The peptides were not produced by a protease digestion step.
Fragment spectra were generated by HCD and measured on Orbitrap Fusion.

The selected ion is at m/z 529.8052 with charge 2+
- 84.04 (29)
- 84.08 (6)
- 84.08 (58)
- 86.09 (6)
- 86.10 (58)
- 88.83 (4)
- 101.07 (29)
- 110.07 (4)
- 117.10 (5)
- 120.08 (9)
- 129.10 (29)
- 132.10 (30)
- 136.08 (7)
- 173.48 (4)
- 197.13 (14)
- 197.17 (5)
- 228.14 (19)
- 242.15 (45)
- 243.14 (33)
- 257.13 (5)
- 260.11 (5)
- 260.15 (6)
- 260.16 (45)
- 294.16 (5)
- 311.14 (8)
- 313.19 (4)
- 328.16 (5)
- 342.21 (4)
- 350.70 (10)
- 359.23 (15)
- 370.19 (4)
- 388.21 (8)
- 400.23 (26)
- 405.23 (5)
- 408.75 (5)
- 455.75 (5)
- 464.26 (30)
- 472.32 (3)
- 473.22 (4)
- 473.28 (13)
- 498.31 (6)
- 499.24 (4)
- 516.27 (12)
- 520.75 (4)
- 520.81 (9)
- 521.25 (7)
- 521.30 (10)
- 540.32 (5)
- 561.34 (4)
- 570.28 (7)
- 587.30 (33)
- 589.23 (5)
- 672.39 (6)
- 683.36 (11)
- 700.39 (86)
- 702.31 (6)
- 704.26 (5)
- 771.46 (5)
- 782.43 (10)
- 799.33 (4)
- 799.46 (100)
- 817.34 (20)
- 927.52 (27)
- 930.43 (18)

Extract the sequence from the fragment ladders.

Precursor at m/z 529.8052 and 2+, hence neutral mass 1057.596 Da.

The y series goes from the C-terminus, and its starting value is water plus a proton (19.018):
y1 132.10: +113.08 = L/I
y2 260.16: +128.06 = Q
y3 359.23: +99.07 = V
y4 472.32: +113.09 = L/I
MH+ - last y ion: 586.28 = residues left unassigned

We read the b series from the N-terminus, starting from a proton (1.007):
b2 260.15: +259.14 = a mass that would fit K + M
b3 388.21: +128.06 = Q
b4 516.27: +128.06 = Q
b5 587.30: +71.03 = A
b6 700.39: +113.09 = L/I
b7 799.46: +99.07 = V
b8 927.52: +128.06 = Q
Delta (MH+ - H2O - last b): 113.07 = L/I

These singly charged ions give only part of the sequence: <259.14>QQALVQL. Any L could be I.

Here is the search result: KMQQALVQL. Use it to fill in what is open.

259.14 Da is KM, whose residues add up to 259.135.
Total: 1057.595 Da calculated, 1057.596 Da from the precursor.

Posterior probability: 99%
Matched peaks: y1 +L at 132.10; y2 +Q at 260.16; y3 +V at 359.23; y4 +L at 472.32; b2 +KM at 260.15; b3 +Q at 388.21; b4 +Q at 516.27; b5 +A at 587.30; b5^2 at 294.16; b6 +L at 700.39; b6^2 at 350.70; b7 +V at 799.46; b7^2 at 400.23; b8 +Q at 927.52; b8^2 at 464.26; y2-18 at 242.15; y2-17 at 243.14; y3-17 at 342.21; b3-18 at 370.19; b4-17 at 499.24; b5-17 at 570.28; b6-17 at 683.36; b7-17 at 782.43; b8-17^2 at 455.75; a6 at 672.39; a7 at 771.46; precursor-18^2 at 520.81; internal-VQ at 228.14; internal-QQ at 257.13; internal-MQ at 260.11; internal-QAL at 313.19; internal-QQA at 328.16; immonium Q-17 at 84.04; immonium K-17 at 84.08; immonium L/I at 86.10; immonium Q at 101.07; precursor-18^2+i at 521.30